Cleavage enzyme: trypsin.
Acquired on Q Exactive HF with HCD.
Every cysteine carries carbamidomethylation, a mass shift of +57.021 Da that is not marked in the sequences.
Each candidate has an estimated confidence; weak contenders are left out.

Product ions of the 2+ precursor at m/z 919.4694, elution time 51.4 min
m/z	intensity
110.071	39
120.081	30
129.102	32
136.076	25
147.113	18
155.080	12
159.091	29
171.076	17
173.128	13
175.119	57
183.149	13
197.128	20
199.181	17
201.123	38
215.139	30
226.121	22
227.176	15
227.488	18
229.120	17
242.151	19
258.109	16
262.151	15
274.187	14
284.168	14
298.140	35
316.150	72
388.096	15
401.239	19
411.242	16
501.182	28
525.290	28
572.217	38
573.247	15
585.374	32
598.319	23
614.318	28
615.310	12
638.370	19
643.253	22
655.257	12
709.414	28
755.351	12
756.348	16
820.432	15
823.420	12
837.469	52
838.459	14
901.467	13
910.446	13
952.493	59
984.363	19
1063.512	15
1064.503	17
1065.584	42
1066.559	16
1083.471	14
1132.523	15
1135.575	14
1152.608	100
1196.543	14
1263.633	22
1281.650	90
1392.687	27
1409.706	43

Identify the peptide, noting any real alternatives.
#1 LSDLQESLDQALNHVR, very high, 99%

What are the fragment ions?
175.119 → y1
274.187 → y2
411.242 → y3
525.290 → y4
638.370 → y5
709.414 → y6
837.469 → y7
952.493 → y8
1065.584 → y9
1152.608 → y10
1281.650 → y11
1409.706 → y12
201.123 → b2
316.150 → b3
820.432 → y7-NH3
1135.575 → y10-NH3
1263.633 → y11-H2O
1392.687 → y12-NH3
298.140 → b3-H2O
755.351 → b7-H2O
756.348 → b7-NH3
823.420 → b15-H2O 2+
173.128 → a2
229.120 → internal DL
242.151 → internal LQ
258.109 → internal QE
110.071 → imm. H

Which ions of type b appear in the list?
b2 and b3.

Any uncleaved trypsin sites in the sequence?
None were missed.

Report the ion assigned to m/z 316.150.
For m/z 316.150, the assignment is b3: the first 3 residues (LSD), charge 1+.

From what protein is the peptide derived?
Laminin subunit alpha-4 (LAMA4, A0A3Q1N9E9), residues 485 to 500.